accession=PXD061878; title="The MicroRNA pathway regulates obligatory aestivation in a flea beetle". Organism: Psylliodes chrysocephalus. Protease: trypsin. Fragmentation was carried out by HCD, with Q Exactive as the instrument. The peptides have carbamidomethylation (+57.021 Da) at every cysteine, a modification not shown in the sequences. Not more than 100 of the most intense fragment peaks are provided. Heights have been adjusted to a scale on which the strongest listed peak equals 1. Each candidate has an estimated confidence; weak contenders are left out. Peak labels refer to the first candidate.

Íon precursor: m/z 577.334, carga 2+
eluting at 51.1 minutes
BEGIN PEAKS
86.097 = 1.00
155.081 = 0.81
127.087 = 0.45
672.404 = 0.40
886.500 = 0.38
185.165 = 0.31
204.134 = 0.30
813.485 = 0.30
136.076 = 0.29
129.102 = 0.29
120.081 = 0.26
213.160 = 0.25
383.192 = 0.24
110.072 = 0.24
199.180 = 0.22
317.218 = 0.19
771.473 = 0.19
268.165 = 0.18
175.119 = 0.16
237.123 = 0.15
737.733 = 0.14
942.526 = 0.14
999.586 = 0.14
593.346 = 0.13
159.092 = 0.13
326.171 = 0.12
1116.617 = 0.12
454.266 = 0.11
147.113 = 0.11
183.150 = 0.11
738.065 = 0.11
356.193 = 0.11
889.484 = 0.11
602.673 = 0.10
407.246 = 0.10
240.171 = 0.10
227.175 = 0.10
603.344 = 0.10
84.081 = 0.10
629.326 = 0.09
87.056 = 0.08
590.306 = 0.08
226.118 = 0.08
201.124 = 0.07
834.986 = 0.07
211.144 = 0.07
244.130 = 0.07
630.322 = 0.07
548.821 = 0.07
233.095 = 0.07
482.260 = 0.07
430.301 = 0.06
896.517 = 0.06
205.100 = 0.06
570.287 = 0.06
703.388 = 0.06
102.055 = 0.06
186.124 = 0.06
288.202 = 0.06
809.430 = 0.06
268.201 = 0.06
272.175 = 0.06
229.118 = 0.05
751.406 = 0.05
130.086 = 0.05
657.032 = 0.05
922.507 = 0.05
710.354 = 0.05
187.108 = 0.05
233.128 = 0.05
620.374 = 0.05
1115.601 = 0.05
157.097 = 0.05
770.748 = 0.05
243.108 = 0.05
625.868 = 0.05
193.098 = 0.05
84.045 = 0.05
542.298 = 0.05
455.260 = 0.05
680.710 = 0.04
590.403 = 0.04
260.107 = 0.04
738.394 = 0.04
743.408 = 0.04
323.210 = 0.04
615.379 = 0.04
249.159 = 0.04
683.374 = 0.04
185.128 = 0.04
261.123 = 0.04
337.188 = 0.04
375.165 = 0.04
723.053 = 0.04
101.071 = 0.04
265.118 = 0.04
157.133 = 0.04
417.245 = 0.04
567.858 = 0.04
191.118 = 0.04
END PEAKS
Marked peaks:
147.113	y1
204.134	y2
317.218	y3
430.301	y4
615.379	y6
672.404	y7
771.473	y8
886.500	y9
999.586	y10
548.821	y11^2+
155.081	b2
268.165	b3
383.192	b4
482.260	b5
129.102	y1-H2O
130.086	y1-NH3
186.124	y2-H2O
187.108	y2-NH3
127.087	a2
240.171	a3
454.266	a5
157.097	int. VG
157.133	int. AL-CO
183.150	int. PL-CO
185.128	int. AL
199.180	int. LI-CO
201.124	int. LD-CO
211.144	int. PL
227.175	int. LI
229.118	int. LD
243.108	int. GNA
326.171	int. PLD
356.193	int. GNAL
84.081	Imm-K-NH3
86.097	Imm-L/I
87.056	Imm-N
Match: GPLDVGNALIGK
Confidence: near certain, 99%
Elemental formula: C51H88N14O16 | Monoisotopic mass: 1152.6503 Da | Bond coverage: 10 of 11 | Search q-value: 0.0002 | Protein: Protein unc-45 homolog B (PSYICH_LOCUS8269, A0A9P0G9S0) | Protein positions: 411-422 | Species: Psylliodes chrysocephalus | Observed mass: 1152.653 Da